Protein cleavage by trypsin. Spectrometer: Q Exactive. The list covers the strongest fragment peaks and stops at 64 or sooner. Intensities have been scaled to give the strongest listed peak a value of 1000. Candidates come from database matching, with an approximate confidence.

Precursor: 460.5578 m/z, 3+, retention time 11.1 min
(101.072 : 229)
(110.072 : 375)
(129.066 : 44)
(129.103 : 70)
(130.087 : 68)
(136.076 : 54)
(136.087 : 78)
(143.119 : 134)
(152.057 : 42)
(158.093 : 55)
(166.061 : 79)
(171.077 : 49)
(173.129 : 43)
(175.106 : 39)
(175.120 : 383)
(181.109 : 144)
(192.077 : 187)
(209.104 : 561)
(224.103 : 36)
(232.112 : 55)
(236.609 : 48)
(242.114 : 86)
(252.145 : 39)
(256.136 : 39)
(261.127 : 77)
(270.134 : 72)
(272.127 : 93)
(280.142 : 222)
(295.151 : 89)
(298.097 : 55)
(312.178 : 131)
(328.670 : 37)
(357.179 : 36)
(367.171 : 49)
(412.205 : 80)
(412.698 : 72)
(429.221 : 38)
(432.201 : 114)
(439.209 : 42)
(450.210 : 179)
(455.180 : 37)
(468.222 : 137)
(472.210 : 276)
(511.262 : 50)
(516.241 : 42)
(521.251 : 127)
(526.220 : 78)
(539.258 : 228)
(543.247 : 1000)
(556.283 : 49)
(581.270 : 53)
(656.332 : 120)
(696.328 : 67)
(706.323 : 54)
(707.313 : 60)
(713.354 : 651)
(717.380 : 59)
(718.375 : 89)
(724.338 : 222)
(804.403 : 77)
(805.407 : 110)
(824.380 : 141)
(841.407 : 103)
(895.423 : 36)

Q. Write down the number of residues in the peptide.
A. Residue count: 13.

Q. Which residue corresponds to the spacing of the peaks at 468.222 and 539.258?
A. They sit 71.036 apart, and that matches alanine (A) (residue mass 71.037).

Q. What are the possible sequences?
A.
#1 AHASTAQGIAC[Carbamidomethyl]HR - high

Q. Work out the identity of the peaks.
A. Imm-Q 101.072, Imm-H 110.072, y1-NH3 158.093, y1 175.120, a2 181.109, b2 209.104, y3²⁺ 236.609, a3 252.145, b6-H2O²⁺ 261.127, b6²⁺ 270.134, y4²⁺ 272.127, b3 280.142, y2-NH3 295.151, internal C[Carbamidomethyl]H 298.097, y2 312.178, y5²⁺ 328.670, y6²⁺ 357.179, b4 367.171, y7-NH3²⁺ 412.698, b5-H2O 450.210, y3-NH3 455.180, b5 468.222, y3 472.210, a6 511.262, b6-H2O 521.251, y4-NH3 526.220, b6 539.258, y4 543.247, y5 656.332, y6-NH3 696.328, b8-H2O 706.323, b8-NH3 707.313, y6 713.354, b8 724.338, y7-NH3 824.380, y7 841.407, y8-NH3 895.423

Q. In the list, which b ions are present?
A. b2, b3, b4, b5, b6 and b8.

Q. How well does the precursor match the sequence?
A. The calculated m/z equals 460.5581; accordingly, the error equals -0.6 ppm.